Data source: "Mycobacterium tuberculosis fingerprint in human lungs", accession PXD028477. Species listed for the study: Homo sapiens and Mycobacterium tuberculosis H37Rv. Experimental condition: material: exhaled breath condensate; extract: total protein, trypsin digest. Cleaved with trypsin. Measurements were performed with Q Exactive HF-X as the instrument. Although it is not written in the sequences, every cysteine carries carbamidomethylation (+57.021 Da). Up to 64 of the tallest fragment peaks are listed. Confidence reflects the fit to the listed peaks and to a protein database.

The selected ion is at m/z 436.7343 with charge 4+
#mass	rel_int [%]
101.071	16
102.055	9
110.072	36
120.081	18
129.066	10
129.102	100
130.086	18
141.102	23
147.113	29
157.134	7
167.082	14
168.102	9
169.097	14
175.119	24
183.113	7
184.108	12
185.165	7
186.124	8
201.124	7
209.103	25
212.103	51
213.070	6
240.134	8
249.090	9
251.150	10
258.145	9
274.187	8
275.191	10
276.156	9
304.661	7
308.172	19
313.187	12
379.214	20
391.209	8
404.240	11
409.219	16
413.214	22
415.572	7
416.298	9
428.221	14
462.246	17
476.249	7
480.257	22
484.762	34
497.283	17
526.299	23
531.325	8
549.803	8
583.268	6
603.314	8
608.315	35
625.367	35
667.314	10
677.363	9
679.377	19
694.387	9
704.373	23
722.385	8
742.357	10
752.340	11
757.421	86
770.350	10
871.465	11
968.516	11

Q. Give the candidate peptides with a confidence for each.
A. AHVTAQPAPNPEDLKR
P(correct): 99%

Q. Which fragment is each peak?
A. 101.071 [Imm-Q], 102.055 [Imm-E], 110.072 [Imm-H], 175.119 [y1], 209.103 [b2], 304.661 [b6^2], 308.172 [b3], 379.214 [y6^2], 391.209 [b4-H2O], 409.219 [b4], 416.298 [y3], 462.246 [b5-H2O], 476.249 [y8-NH3^2], 480.257 [b5], 484.762 [y8^2], 531.325 [y4], 608.315 [b6], 757.421 [y6], 871.465 [y7], 968.516 [y8]